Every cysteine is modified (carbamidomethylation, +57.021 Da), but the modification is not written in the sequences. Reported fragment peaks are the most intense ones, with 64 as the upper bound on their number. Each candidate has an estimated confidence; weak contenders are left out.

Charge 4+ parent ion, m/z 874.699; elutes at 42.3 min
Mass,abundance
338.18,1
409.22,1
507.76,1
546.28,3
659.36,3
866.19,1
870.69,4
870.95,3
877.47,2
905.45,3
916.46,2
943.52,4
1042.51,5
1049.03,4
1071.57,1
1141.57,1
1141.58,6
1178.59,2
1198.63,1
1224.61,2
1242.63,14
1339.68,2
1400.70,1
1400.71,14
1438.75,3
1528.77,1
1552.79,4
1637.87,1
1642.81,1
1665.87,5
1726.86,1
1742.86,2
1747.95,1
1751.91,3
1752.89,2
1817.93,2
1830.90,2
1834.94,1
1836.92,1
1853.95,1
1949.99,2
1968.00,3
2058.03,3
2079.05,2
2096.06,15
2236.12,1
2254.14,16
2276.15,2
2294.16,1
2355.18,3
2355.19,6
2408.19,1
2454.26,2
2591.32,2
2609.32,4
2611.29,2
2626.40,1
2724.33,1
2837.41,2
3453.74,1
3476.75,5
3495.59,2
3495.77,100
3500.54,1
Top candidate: TGTNDRFIHVTPVNLSTNQPTMQGNIIHAYR
Conf.: 0.99
Modified residues: none
Backbone bonds with an ion: 19 of 30
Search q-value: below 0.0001
Measured neutral mass: 3494.767 Da
Marked peaks:
mz,ion
338.18,y2
409.22,y3
546.28,y4
659.36,y5
905.45,b8
943.52,y8
1042.51,b9
1071.57,y9
1141.57,b10
1224.61,b11-H2O
1242.63,b11
1339.68,b12
1400.71,y12
1438.75,b13
1528.77,y13
1552.79,b14
1637.87,a15
1642.81,y14
1665.87,b15
1830.90,y16
1836.92,b17-NH3
1853.95,b17
1949.99,b18-H2O
1968.00,b18
2058.03,y18
2096.06,b19
2236.12,y20-H2O
2254.14,y20
2276.15,b21-H2O
2294.16,b21
2355.19,y21
2408.19,b22-NH3
2454.26,y22
2591.32,y23
2724.33,b25
2837.41,b26
3495.77,parent

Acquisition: Taxon: Chryseobacterium nematophagum. Recorded for this sample: material: culture supernatant (secreted proteins); genotype: wild type; time: overnight culture; extract: TCA precipitation. The digest was prepared with trypsin. The experiment used timsTOF HT as its mass spectrometer.